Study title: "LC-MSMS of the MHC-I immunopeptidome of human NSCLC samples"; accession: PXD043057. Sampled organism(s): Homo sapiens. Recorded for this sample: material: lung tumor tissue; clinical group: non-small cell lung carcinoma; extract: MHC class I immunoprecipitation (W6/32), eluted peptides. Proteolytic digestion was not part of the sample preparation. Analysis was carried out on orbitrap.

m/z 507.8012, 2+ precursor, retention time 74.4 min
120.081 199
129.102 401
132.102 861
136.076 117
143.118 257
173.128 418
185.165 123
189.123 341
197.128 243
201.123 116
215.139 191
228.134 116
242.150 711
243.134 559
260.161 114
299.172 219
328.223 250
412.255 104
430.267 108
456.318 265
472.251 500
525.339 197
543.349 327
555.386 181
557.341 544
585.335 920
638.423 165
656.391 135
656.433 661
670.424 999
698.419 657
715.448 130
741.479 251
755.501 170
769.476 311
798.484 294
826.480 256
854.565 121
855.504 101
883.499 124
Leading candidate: SLRDLIQGL, probability 0.98
Calculated mass: 1013.5869 Da | Mass error: +0.9 ppm | Bonds covered: 6 of 8 | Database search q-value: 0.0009 | Species: Homo sapiens | Precursor neutral mass: 1013.588 Da
Matched peaks: [(670.424, "a6"), (585.335, "b5"), (132.102, "y1"), (698.419, "b6"), (557.341, "a5"), (472.251, "b4"), (173.128, "a2"), (189.123, "y2"), (543.349, "y5"), (798.484, "a7"), (826.480, "b7"), (299.172, "y3-H2O"), (883.499, "b8"), (201.123, "b2"), (430.267, "y4"), (412.255, "y4-H2O"), (855.504, "a8")]